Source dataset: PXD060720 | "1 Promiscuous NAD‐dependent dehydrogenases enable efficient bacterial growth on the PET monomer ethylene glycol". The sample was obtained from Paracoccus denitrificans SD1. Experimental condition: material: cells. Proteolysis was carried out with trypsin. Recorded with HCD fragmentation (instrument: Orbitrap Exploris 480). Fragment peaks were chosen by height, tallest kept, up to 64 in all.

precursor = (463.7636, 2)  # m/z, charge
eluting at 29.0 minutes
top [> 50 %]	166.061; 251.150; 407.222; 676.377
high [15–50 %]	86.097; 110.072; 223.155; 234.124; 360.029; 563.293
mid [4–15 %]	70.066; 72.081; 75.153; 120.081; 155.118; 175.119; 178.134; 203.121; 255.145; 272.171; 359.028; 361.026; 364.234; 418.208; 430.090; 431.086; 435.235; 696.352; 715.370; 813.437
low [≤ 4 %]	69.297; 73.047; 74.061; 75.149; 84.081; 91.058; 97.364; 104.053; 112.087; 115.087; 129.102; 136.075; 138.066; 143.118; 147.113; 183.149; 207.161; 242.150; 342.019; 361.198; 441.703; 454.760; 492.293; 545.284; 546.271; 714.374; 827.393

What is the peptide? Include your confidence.
IHIQYPR, probability 99%

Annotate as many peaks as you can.
175.119: y1, 272.171: y2, 435.235: y3, 563.293: y4, 676.377: y5, 813.437: y6, 407.222: y6++, 251.150: b2, 364.234: b3, 492.293: b4, 255.145: y2-NH3, 418.208: y3-NH3, 545.284: y4-H2O, 546.271: y4-NH3, 223.155: a2, 454.760: parent-H2O++, 242.150: internal IQ, 70.066: Imm-P, 86.097: Imm-L/I, 110.072: Imm-H, 112.087: Imm-R-NH3, 136.075: Imm-Y

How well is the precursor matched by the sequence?
Theoretical m/z = 463.7640, thus error = -0.8 ppm.

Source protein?
Protein translocase subunit SecY (secY, A1B048), residues 244 to 250.

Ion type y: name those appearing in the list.
y1, y2, y3, y4, y5 and y6.

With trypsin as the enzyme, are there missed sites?
None were missed.